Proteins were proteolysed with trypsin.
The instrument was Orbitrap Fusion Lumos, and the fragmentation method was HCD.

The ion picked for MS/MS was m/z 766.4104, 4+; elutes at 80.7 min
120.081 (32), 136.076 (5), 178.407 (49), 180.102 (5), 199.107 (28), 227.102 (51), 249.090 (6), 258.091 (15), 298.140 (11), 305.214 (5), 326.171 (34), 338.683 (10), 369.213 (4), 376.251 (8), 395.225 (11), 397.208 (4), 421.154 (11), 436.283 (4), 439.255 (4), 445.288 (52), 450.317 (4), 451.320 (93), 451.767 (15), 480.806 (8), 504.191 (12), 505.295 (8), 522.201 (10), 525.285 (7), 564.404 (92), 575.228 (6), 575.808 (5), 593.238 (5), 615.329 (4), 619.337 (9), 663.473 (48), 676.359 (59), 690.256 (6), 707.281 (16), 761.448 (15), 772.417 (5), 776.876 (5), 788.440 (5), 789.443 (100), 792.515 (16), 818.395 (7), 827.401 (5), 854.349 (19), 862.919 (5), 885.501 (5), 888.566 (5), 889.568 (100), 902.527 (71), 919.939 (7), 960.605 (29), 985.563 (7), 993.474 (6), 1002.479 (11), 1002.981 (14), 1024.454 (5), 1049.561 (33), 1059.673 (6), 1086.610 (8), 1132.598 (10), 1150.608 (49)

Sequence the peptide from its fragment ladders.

The precursor at m/z 766.4104 with charge 4+ has a neutral mass of 3061.612 Da.

Stepping through the y ions from the C-terminus, beginning from water plus a proton (19.018):
y1 451.320: +432.302 = K(+304.21)
y2 564.404: +113.084 = L/I
y3 663.473: +99.069 = V
y4 792.515: +129.042 = E
y5 889.568: +97.053 = P
y6 960.605: +71.037 = A
y7 1059.673: +99.068 = V
Gap between the last y ion and the whole peptide (MH+): 2002.95 = a gap that this step does not resolve

b series | from N-terminus | start H+ (1.007):
b1 376.251: +375.244 = A with the terminal +304.21
b2 505.295: +129.044 = E
b3 619.337: +114.042 = N
b4 676.359: +57.022 = G
b5 789.443: +113.084 = L/I
b6 902.527: +113.084 = L/I
b7 1049.561: +147.034 = M(+15.99)
b8 1150.608: +101.047 = T

Across the two ladders, b 1150.608 to the complement of y 1059.673: 853.35 = a gap that this step does not resolve

These singly charged ions give only part of the sequence: (+304.21)-AENGLLM(+15.99)T{853.35}VAPEVLK(+304.21). L = Leu or Ile.

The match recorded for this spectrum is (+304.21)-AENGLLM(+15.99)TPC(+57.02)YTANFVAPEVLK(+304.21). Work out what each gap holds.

The gap of 853.35 is PC(+57.02)YTANF, calculated 853.343.
Peptide mass: 3061.611 Da (calculated).

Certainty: confident
Fragment annotation: [(120.081, "imm F"), (136.076, "imm Y"), (199.107, "int(TP)"), (227.102, "int(PE)"), (249.090, "int(M(+15.99)T)"), (258.091, "int(PC(+57.02))"), (298.140, "int(APE)"), (305.214, "cleaved tag"), (326.171, "int(PEV)"), (376.251, "b1"), (397.208, "int(VAPE)"), (421.154, "int(PC(+57.02)Y)"), (436.283, "y5-H2O++"), (439.255, "int(PEVL)"), (445.288, "y5++"), (451.320, "y1"), (480.806, "y6++"), (505.295, "b2"), (522.201, "int(TPC(+57.02)Y)"), (564.404, "y2"), (593.238, "int(PC(+57.02)YTA)"), (619.337, "b3"), (663.473, "y3"), (676.359, "b4"), (707.281, "int(PC(+57.02)YTAN)"), (761.448, "a5"), (772.417, "b5-NH3"), (789.443, "b5"), (792.515, "y4"), (885.501, "b6-NH3"), (889.568, "y5"), (902.527, "b6"), (960.605, "y6"), (985.563, "b7-CH4SO"), (1049.561, "b7"), (1059.673, "y7"), (1086.610, "b8-CH4SO"), (1132.598, "b8-H2O"), (1150.608, "b8")]